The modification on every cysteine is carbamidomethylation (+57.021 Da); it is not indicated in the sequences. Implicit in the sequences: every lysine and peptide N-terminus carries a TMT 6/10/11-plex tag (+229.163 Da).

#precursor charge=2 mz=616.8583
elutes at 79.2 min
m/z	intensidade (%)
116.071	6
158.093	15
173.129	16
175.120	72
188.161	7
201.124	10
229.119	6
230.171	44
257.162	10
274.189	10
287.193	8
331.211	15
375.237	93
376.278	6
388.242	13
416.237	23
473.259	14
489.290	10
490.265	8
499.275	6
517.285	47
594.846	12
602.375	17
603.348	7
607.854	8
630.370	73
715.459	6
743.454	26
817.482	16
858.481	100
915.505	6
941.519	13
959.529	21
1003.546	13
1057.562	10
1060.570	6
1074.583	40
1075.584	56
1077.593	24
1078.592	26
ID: GETLLDTVR
P(correct): 0.99
Molecular formula: C50[13C]4H94N13[15N]O18; Calculated monoisotopic mass: 1231.6975 Da; Precursor error: +3.7 ppm; Organism: Desulfitobacterium hafniense; Neutral mass: 1231.702 Da
Ion assignments: 858.481 -> b6, 375.237 -> y3, 630.370 -> b4, 175.120 -> y1, 517.285 -> b3, 230.171 -> cleaved tag, 743.454 -> b5, 416.237 -> b2, 959.529 -> b7, 602.375 -> a4, 173.129 -> internal TV-CO, 817.482 -> y7, 158.093 -> y1-NH3, 941.519 -> b7-H2O, 388.242 -> a2, 489.290 -> a3, 257.162 -> y2-NH3, 201.124 -> internal TV, 274.189 -> y2, 287.193 -> b1, 607.854 -> precursor-H2O++, 490.265 -> y4, 603.348 -> y5, 715.459 -> a5, 229.119 -> internal LD, 499.275 -> b3-H2O

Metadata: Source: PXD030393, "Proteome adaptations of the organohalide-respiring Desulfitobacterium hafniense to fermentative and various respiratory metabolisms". The biological source of the sample is Desulfitobacterium hafniense DCB-2. Experimental condition: strain: DCB-2; material: cells; extract: OFF-Gel peptide fraction; fraction: 01. Digestion: trypsin. Tandem mass spectra were obtained on Orbitrap Fusion Lumos by means of HCD fragmentation.